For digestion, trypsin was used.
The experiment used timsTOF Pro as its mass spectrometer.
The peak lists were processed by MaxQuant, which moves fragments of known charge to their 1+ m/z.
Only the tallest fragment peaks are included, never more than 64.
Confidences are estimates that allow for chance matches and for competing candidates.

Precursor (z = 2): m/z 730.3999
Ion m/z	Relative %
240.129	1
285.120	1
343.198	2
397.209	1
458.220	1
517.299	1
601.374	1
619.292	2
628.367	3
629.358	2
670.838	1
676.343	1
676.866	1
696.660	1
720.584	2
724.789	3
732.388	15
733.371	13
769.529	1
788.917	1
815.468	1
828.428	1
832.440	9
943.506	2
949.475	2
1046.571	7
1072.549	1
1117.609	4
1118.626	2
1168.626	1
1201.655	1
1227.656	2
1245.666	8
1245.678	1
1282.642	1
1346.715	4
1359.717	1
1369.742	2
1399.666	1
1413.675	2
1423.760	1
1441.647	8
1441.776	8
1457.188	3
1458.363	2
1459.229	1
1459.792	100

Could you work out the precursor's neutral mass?
It is 1458.785 Da, since (m/z − 1.00728) × 2 gives that value.

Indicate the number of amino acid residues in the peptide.
12 residues long.

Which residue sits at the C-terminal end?
Residue: lysine (K).

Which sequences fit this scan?
* LTQAK(hib)VSEEIQK - 0.90

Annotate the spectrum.
343.198 [b3], 397.209 [b4-NH3], 517.299 [y4], 628.367 [b5], 733.371 [y6], 832.440 [y7], 943.506 [b8], 1046.571 [y8], 1072.549 [b9], 1117.609 [y9], 1227.656 [y10-H2O], 1245.666 [y10], 1346.715 [y11], 1459.792 [p]

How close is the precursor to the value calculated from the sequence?
The theoretical m/z is 730.4038, which gives an error of -5.3 ppm.

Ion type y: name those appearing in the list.
y4, y6, y7, y8, y9, y10 and y11.

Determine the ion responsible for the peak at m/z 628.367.
The signal at m/z 628.367 is annotated b5: the first 5 residues (LTQAK), charge 1+.

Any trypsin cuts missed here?
Zero missed sites.